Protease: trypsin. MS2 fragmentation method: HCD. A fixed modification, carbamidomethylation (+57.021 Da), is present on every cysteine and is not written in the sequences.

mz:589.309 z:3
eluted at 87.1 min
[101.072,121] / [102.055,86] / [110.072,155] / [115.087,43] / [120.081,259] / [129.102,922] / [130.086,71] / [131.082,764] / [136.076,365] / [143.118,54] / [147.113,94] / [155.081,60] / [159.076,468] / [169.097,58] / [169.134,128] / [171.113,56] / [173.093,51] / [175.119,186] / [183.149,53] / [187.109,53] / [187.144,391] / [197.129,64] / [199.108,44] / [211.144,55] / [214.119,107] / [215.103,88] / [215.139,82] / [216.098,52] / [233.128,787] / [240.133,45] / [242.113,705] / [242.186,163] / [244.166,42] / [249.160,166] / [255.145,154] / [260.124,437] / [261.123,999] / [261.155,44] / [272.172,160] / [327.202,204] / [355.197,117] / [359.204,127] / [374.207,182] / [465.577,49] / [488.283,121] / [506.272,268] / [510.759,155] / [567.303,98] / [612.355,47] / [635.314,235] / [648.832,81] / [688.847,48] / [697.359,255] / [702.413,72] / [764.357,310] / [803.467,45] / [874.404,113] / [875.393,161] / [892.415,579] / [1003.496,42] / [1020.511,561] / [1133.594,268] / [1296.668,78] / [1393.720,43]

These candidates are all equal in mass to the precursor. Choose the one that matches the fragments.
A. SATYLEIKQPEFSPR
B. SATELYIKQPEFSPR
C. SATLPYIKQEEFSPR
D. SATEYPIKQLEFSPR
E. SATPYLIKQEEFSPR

SATLPYIKQEEFSPR, candidate C.

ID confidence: 0.99
Ions assigned: 175.12 y1, 272.17 y2, 359.20 y3, 506.27 y4, 635.31 y5, 764.36 y6, 892.42 y7, 1020.51 y8, 510.76 y8(2+), 1133.59 y9, 567.30 y9(2+), 1296.67 y10, 648.83 y10(2+), 1393.72 y11, 697.36 y11(2+), 159.08 b2, 260.12 b3, 255.15 y2-NH3, 874.40 y7-H2O, 875.39 y7-NH3, 688.85 y11-NH3(2+), 242.11 b3-H2O, 355.20 b4-H2O, 131.08 a2, 155.08 internal-AT-H2O, 173.09 internal-AT, 183.15 internal-LP-CO, 187.14 internal-TL-CO, 197.13 internal-TL-H2O, 211.14 internal-LP, 215.14 internal-TL, 233.13 internal-PY-CO, 242.19 internal-IK, 261.12 internal-PY, 374.21 internal-LPY, 101.07 imm. Q, 102.06 imm. E, 120.08 imm. F, 136.08 imm. Y